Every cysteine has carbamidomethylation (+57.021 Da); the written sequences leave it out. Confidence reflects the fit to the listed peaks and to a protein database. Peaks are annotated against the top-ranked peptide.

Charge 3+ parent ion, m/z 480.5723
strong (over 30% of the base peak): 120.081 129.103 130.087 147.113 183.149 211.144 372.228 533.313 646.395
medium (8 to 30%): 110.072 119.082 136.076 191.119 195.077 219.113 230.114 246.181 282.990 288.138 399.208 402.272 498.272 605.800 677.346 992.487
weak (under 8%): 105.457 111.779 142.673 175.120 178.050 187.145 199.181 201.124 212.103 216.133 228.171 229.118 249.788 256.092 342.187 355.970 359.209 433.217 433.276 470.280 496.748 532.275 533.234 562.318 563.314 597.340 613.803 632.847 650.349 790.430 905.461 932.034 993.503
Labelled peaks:
m/z 147.113: y1
m/z 129.103: y1-H2O
m/z 120.081: immonium F
m/z 130.087: y1-NH3
m/z 230.114: b2
m/z 992.487: y9
m/z 677.346: y6
m/z 605.800: y11++
m/z 433.276: y4
m/z 496.748: y9++
m/z 790.430: y7
m/z 562.318: y5
m/z 905.461: y8
m/z 212.103: b2-H2O
ID: TQFASDLDEASKK - firm
Chemical formula: C61H98N16O24
Theoretical neutral mass: 1438.6940 Da
Explained intensity: 27%
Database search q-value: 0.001
Protein match: ATP synthase subunit alpha (atpA, P55987)

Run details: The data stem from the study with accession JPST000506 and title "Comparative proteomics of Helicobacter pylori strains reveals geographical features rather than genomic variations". Recorded for this sample: organism: Helicobacter pylori. The peptides come from proteins digested with trypsin.